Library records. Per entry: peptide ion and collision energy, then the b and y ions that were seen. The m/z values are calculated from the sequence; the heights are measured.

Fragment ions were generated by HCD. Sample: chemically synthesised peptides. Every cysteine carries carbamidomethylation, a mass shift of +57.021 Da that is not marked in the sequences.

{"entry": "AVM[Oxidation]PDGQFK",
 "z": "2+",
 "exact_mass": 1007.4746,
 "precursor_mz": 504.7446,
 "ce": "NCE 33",
 "mz": [147.113,171.113,240.134,294.181,318.148,346.174,419.692,422.240,479.261,594.288,691.341,838.376],
 "relInt": [270,500,30,130,130,80,120,30,290,130,1000,180],
 "label": ["y1+","b2+","y4++","y2+","b3+","y6++","y7++","y3+","y4+","y5+","y6+","y7+"]}

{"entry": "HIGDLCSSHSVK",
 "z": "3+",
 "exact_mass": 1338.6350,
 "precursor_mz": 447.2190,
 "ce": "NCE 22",
 "mz": [147.113,235.640,246.181,251.150,268.645,279.156,322.672,333.213,348.660,402.687,423.199,459.229,470.272,504.222,536.283,545.253,547.738,557.304,597.272,601.795,644.336,696.313,783.345,804.367,870.377],
 "relInt": [200,53,53,326,84,32,137,84,105,168,526,674,105,137,610,1000,295,274,263,484,842,105,21,168,21],
 "label": ["y1+","y4++","y2+","b2+","b5++","y5++","y6++","y3+","b6++","y7++","b4+","y8++","y4+","b9++","b5+","y10++","b10++","y5+","b11++","y11++","y6+","b6+","b7+","y7+","b8+"]}

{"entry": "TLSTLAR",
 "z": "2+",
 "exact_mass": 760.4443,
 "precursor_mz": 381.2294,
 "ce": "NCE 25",
 "mz": [175.119,215.139,246.156,302.171,359.240,460.288,547.320,660.404],
 "relInt": [30,200,20,20,30,80,1000,40],
 "label": ["y1+","b2+","y2+","b3+","y3+","y4+","y5+","y6+"]}

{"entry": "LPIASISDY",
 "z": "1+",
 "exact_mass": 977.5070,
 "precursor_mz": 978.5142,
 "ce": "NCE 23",
 "mz": [182.081,211.144,297.108,324.228,384.140,395.265,482.297,497.224,584.256,595.381,655.293,682.413,768.377,797.440,865.430],
 "relInt": [10,103,10,103,93,474,536,41,103,928,330,433,52,1000,165],
 "label": ["y1+","b2+","y2+","b3+","y3+","b4+","b5+","y4+","y5+","b6+","y6+","b7+","y7+","b8+","y8+"]}

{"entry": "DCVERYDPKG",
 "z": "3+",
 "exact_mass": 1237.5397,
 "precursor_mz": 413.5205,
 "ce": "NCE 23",
 "mz": [204.134,276.065,301.187,330.642,368.193,375.133,412.174,416.214,432.714,469.687,482.248,562.264,579.277,660.277,823.340],
 "relInt": [50,340,1000,20,50,20,60,10,330,150,590,60,10,10,40],
 "label": ["y2+","b2+","y3+","b5++","y6++","b3+","b6++","y4+","y7++","b7++","y8++","y9++","y5+","b5+","b6+"]}

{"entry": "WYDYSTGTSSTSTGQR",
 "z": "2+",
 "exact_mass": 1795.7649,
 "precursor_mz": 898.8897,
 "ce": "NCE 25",
 "mz": [175.119,350.150,360.199,461.247,465.177,548.279,628.240,649.326,715.272,724.318,736.358,805.850,816.320,823.390,873.341,924.438,974.389,981.460,1061.421,1082.507,1148.453,1169.539,1249.501,1332.603,1447.630],
 "relInt": [80,370,160,130,650,230,250,220,220,130,380,120,80,680,70,350,100,1000,40,810,30,960,30,310,510],
 "label": ["y1+","b2+","y3+","y4+","b3+","y5+","b4+","y6+","b5+","y14++","y7+","y15++","b6+","y8+","b7+","y9+","b8+","y10+","b9+","y11+","b10+","y12+","b11+","y13+","y14+"]}

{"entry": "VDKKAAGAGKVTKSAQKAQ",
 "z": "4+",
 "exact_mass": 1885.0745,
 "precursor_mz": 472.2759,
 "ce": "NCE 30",
 "mz": [147.076,218.114,273.156,316.672,346.208,380.719,418.922,425.246,431.243,447.933,448.925,463.775,471.612,472.604,474.267,480.777,513.309,514.298,545.304,556.997,558.000,573.336,580.676,608.854,632.336,637.365,672.883,760.431,861.479,960.547],
 "relInt": [354,154,31,62,154,92,246,323,138,46,308,261,77,723,200,154,62,77,185,123,108,1000,138,62,385,923,461,77,62,46],
 "label": ["y1+","y2+","y5++","y6++","y3+","y7++","b13+++","y13+++","y8++","b14+++","y14+++","b10++","b15+++","y15+++","y4+","y9++","b11++","b16+++","y5+","b17+++","y17+++","y11++","b18+++","y12++","y6+","y13++","y14++","y7+","y8+","y9+"]}

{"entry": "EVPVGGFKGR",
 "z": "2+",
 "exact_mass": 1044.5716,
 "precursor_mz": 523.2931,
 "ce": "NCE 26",
 "mz": [229.118,409.238,458.772,621.347,720.415,817.468],
 "relInt": [40,1000,20,70,20,120],
 "label": ["b2+","y8++","y9++","y6+","y7+","y8+"]}